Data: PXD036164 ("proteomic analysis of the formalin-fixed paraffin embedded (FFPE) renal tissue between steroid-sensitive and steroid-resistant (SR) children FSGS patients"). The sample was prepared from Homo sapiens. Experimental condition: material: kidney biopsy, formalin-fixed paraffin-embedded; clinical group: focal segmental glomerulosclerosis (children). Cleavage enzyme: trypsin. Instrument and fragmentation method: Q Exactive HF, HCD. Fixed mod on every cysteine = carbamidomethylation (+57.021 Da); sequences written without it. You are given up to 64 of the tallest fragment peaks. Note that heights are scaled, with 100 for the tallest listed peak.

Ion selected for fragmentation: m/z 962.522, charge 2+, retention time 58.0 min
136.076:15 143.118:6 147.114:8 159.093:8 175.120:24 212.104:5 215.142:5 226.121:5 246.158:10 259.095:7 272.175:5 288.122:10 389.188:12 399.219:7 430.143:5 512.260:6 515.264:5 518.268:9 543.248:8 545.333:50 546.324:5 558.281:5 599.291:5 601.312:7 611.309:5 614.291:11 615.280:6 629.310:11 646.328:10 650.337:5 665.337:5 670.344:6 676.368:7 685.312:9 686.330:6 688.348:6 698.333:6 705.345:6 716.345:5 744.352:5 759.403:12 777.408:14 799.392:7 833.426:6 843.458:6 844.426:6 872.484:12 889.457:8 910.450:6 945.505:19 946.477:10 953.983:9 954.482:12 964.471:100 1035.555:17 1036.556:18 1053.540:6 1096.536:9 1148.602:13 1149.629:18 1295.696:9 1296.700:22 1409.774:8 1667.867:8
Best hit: KEEELFLYLLQSGQAR
Assignment confidence: 99%
PTMs: none
Chemical formula: C87H138N22O27
Explained intensity: 28%
Protein match: Peroxisomal bifunctional enzyme (EHHADH, Q08426)
Protein positions: 251-266
Organism: Homo sapiens
Peak identities:
ion	m/z
imm Y	136.076
y1	175.120
y2	246.158
y5	518.268
b5-H2O	611.309
b5	629.310
y6	646.328
y7	759.403
y8	872.484
b7	889.457
precursor-NH3++	953.983
precursor-NH3++ 13C	954.482
y9	1035.555
y9 13C	1036.556
b9-NH3	1148.602
y11	1295.696